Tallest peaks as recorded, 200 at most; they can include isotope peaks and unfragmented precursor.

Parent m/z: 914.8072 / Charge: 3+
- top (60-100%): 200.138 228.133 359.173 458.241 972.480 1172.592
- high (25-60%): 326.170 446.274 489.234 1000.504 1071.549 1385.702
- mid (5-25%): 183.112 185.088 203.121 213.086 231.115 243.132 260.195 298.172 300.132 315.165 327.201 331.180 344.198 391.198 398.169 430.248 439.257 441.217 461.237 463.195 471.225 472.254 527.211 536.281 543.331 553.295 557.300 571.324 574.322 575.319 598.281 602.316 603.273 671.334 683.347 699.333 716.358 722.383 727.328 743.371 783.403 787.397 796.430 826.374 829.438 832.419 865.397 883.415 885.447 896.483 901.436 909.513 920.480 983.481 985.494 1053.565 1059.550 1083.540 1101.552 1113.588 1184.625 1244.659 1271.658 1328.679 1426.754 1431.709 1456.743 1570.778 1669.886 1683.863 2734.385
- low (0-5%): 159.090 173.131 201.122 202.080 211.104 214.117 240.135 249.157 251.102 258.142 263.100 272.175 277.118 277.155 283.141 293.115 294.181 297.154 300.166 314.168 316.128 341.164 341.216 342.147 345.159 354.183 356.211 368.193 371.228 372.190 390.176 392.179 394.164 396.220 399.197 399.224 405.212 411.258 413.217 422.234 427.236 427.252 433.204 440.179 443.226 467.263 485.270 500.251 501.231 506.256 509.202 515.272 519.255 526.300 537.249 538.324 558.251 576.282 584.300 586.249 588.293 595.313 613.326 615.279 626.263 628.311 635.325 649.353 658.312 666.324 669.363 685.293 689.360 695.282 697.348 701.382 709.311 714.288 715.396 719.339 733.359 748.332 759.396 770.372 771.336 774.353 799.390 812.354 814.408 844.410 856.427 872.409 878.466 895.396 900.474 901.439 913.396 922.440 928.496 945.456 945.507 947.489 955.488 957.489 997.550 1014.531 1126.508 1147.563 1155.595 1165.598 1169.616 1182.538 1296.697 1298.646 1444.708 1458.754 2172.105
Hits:
* NIMVIPDLYLNAGGVTVSYFEWLK - 0.99
Modified residues: none
Monoisotopic mass: 2741.4139 Da
Error: -5.1 ppm
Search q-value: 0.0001
Species: Rattus norvegicus
Precursor neutral mass: 2741.400 Da
Residues the ladder does not order: N1-I2, P6-D7, L23-K24
Fragment assignments: 159.090 (Imm-W), 183.112 (int(VT-H2O)), 200.138 (a2), 201.122 (int(VT)), 203.121 (int(MV-CO)), 211.104 (b2-NH3), 213.086 (int(PD)), 214.117 (int(GGV)), 228.133 (b2), 231.115 (int(MV)), 240.135 (int(GVT-H2O)), 249.157 (int(LY-CO)), 251.102 (int(SY)), 258.142 (int(GVT)), 260.195 (y2), 277.118 (int(FE)), 277.155 (int(LY)), 315.165 (int(GGVT)), 316.128 (int(EW)), 326.170 (int(IPD)), 331.180 (a3), 341.164 (b3-H2O), 342.147 (b3-NH3), 344.198 (int(IMV)), 359.173 (b3), 391.198 (int(YLN)), 392.179 (int(DLY)), 398.169 (int(SYF)), 430.248 (a4), 440.179 (int(YFE)), 441.217 (b4-NH3), 443.226 (y6++), 446.274 (y3), 458.241 (b4), 463.195 (int(FEW)), 489.234 (int(PDLY)), 527.211 (int(SYFE)), 536.281 (y8++), 543.331 (a5), 557.300 (y4-H2O), 571.324 (b5), 575.319 (y4), 576.282 (int(FEWL)), 602.316 (int(PDLYL)), 716.358 (int(PDLYLN)), 722.383 (y5), 783.403 (b7), 885.447 (y6), 896.483 (b8), 972.480 (y7), 1059.550 (b9), 1071.549 (y8), 1172.592 (y9), 1271.658 (y10), 1328.679 (y11), 1385.702 (y12), 1456.743 (y13), 1570.778 (y14), 1683.863 (y15), 2172.105 (y19)

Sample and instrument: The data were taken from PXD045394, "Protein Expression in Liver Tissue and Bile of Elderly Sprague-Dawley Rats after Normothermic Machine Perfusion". Source species: Rattus norvegicus. Sample details: strain: Sprague-Dawley; material: liver tissue. The proteins had been digested by trypsin. Spectrometer: impact II.